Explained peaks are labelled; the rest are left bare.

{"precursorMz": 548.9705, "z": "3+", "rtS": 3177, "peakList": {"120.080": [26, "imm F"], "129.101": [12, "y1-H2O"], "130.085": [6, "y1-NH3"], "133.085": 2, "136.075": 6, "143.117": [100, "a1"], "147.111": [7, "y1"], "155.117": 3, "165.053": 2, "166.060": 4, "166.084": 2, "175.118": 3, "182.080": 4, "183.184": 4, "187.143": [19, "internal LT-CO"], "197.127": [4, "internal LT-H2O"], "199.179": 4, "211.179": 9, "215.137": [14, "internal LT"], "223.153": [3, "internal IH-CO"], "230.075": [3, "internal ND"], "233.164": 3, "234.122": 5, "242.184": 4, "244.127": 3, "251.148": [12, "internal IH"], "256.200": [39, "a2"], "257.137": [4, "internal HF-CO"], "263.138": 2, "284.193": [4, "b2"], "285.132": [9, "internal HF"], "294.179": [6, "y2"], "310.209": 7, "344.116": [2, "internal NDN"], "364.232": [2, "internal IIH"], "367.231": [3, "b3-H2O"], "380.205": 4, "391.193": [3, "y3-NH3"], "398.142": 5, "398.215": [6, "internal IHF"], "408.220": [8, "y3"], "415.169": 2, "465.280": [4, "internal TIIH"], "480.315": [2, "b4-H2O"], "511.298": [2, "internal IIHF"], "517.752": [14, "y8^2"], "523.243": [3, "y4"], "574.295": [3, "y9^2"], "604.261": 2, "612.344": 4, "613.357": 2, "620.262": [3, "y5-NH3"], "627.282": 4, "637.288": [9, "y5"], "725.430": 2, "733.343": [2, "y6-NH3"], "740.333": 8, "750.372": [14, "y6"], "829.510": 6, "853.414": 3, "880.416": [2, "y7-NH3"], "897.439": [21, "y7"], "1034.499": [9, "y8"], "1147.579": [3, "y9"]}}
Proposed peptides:
1. [Carbamidomethyl]-LLTIIHFINDNFK	40%

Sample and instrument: Runs compare knockout and wild-type samples across two acquisition batches. The later batch pairs liver and lung samples from individual knockout and wild-type animals; the earlier batch splits samples into H and L groups. The sample: genotype: wild type. Proteolysis was carried out with trypsin. The technique used to fragment the peptides was HCD.